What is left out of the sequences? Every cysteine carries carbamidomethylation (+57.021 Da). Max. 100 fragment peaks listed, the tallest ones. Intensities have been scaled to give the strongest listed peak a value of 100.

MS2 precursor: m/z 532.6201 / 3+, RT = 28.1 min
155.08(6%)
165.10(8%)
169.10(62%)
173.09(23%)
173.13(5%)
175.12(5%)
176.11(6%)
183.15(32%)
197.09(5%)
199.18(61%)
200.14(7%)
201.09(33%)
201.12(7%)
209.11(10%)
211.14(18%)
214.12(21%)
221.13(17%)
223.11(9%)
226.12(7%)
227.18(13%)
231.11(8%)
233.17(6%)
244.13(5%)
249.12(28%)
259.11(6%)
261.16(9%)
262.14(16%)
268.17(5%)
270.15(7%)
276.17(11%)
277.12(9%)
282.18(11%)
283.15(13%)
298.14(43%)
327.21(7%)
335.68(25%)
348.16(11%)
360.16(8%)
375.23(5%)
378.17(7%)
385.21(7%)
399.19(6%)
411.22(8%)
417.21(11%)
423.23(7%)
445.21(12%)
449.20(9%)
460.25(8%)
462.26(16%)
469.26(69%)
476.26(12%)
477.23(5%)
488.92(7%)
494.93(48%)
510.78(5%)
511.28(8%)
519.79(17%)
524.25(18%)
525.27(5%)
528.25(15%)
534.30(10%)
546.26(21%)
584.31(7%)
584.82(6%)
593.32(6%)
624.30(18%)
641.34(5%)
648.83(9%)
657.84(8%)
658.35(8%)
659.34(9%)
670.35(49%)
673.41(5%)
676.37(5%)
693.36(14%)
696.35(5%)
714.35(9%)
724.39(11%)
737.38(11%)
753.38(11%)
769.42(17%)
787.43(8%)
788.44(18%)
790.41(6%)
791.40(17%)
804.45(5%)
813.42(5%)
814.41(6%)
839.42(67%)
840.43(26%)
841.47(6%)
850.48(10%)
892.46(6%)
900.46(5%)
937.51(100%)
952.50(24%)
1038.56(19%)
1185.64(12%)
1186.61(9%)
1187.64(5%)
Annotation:
183.15	a2
211.14	b2
244.13	y2-H2O
262.14	y2
268.17	internal PAV
270.15	internal TPA
282.18	b3
298.14	internal PAE
335.68	y6^2+
348.16	internal AEF
360.16	internal EFT-H2O
375.23	y3
378.17	internal EFT
385.21	y7^2+
411.22	b4
445.21	internal PAEF
449.20	internal AEFT
460.25	y9-H2O^2+
462.26	y4
469.26	y9^2+
476.26	internal PAVHA
494.93	y14^3+
510.78	y10-H2O^2+
511.28	y10-NH3^2+
519.79	y10^2+
546.26	internal PAEFT
584.31	y11-H2O^2+
593.32	y11^2+
641.34	b6-H2O
648.83	y12-H2O^2+
657.84	y12^2+
659.34	b6
670.35	y6
693.36	y13^2+
769.42	y7
937.51	y9
1038.56	y10
1185.64	y11
Best candidate: LPAEFTPAVHASLDK
Assignment confidence: 0.99
Mods: none; Theoretical neutral mass: 1594.8355 Da; Precursor mass error: +1.9 ppm; Explained intensity: 46%; Bond coverage: 11 of 14; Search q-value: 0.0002; Observed mass: 1594.838 Da; Termini: one end was not made by the enzyme; Residues the ladder does not order: P7-A8, H10-A11, D14-K15

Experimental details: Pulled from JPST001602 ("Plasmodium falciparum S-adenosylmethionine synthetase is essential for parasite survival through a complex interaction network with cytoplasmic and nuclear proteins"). The digest was prepared with trypsin. The peptide ions were fragmented by HCD.